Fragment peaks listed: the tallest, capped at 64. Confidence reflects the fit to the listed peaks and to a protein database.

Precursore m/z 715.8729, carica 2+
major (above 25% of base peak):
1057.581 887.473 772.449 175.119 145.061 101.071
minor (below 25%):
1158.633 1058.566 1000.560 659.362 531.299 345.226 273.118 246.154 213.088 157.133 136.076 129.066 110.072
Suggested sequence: SGQTGLDLQWVAR [99%]
Mass error: -0.1 ppm | Explained intensity: 84% | Bond coverage: 11 of 12 | Precursor neutral mass: 1429.731 Da | Residues the ladder does not order: S1-G2
What each peak is: imm(Q) (101.071), b2 (145.061), y1 (175.119), y2 (246.154), b3 (273.118), y3 (345.226), y4 (531.299), y5 (659.362), y6 (772.449), y7 (887.473), y8 (1000.560), y9 (1057.581), y10 (1158.633)

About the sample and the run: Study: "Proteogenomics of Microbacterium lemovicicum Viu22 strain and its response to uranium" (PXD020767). This one is from Microbacterium sp. LEw-1055. The sample: strain: Viu22. Enzyme: trypsin. Acquired on Q Exactive HF.